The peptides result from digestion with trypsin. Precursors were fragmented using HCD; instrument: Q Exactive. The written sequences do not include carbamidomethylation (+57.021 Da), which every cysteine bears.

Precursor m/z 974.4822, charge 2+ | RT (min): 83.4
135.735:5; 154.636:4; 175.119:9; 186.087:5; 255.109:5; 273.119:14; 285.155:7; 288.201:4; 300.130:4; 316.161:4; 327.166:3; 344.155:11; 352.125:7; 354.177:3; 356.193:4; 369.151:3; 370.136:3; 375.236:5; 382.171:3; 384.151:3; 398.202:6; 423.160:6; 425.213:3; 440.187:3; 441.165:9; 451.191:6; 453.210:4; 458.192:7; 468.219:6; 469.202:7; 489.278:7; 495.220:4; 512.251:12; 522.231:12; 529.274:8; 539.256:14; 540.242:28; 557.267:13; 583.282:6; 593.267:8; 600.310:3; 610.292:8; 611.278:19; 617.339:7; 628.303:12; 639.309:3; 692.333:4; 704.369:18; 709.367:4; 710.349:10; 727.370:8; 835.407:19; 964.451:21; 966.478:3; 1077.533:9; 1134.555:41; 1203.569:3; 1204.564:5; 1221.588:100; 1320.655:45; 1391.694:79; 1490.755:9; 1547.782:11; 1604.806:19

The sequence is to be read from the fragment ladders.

The precursor ion at m/z 974.4822 carries charge 2+, so its neutral mass is 1946.950 Da.

In the y series, reading runs from the C-terminus and begins at water plus a proton (19.018):
y1 175.119: +156.101 = R
y2 288.201: +113.082 = L/I
y3 375.236: +87.035 = S
y4 489.278: +114.042 = N
y5 617.339: +128.061 = Q
y6 704.369: +87.030 = S
y7 835.407: +131.038 = M
y8 964.451: +129.044 = E
y9 1077.533: +113.082 = L/I
y10 1134.555: +57.022 = G
y11 1221.588: +87.033 = S
y12 1320.655: +99.067 = V
y13 1391.694: +71.039 = A
y14 1490.755: +99.061 = V
y15 1547.782: +57.027 = G
y16 1604.806: +57.024 = G
MH+ exceeds the last y ion by 343.15, corresponding to an unresolved gap

b-ion ladder, read starting at the N-terminus, from a single proton (1.007):
b ion 273.119: +272.112 = an unresolved gap
b ion 344.155: +71.036 = A
b ion 557.267: +213.112 = possibly G + R, or N + V (order not shown)
b ion 628.303: +71.036 = A
b ion 727.370: +99.067 = V

Partial sequence: <272.112>AGGVAVSGLEMSQNSLR. I and L are not distinguished.

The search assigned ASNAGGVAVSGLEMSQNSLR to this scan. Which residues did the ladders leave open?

ASN weighs 272.112, for the gap of 272.112.
Peptide mass: 1946.948 Da (calculated).

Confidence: 0.99
Peaks accounted for: 175.119 [y1]; 288.201 [y2]; 375.236 [y3]; 489.278 [y4]; 617.339 [y5]; 704.369 [y6]; 835.407 [y7]; 964.451 [y8]; 1077.533 [y9]; 1134.555 [y10]; 1221.588 [y11]; 1320.655 [y12]; 1391.694 [y13]; 1490.755 [y14]; 1547.782 [y15]; 1604.806 [y16]; 273.119 [b3]; 344.155 [b4]; 557.267 [b7]; 628.303 [b8]; 727.370 [b9]; 600.310 [y5-NH3]; 1203.569 [y11-H2O]; 1204.564 [y11-NH3]; 255.109 [b3-H2O]; 384.151 [b5-NH3]; 440.187 [b6-H2O]; 539.256 [b7-H2O]; 540.242 [b7-NH3]; 610.292 [b8-H2O]; 611.278 [b8-NH3]; 709.367 [b9-H2O]; 710.349 [b9-NH3]; 316.161 [a4]; 529.274 [a7]; 186.087 [internal NA]; 285.155 [internal AGGV]; 300.130 [internal NAGG]